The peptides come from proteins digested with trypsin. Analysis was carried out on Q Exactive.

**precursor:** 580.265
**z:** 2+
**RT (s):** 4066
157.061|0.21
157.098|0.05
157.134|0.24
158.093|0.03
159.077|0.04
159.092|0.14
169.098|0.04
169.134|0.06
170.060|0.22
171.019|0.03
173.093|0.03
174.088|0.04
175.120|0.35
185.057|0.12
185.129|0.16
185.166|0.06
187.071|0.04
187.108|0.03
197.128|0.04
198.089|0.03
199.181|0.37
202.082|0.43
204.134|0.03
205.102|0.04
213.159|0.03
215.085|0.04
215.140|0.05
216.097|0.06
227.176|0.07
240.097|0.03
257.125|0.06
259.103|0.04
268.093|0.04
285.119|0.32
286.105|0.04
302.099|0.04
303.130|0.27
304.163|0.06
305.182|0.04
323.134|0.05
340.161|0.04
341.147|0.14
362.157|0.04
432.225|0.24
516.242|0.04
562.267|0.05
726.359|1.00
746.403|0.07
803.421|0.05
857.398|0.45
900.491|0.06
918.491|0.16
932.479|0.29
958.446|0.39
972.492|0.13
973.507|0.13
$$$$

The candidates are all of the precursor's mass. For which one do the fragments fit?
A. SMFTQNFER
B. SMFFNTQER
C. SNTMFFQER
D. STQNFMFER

C, SNTMFFQER.

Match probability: 99%
Interpreted peaks: 726.359 y5 | 857.398 y6 | 202.082 b2 | 958.446 y7 | 175.120 y1 | 285.119 b3-H2O | 303.130 b3 | 432.225 y3 | 185.057 b2-NH3 | 304.163 y2 | 216.097 NT internal | 562.267 y4-NH3 | 286.105 b3-NH3 | 174.088 a2 | 198.089 NT-H2O internal | 158.093 y1-NH3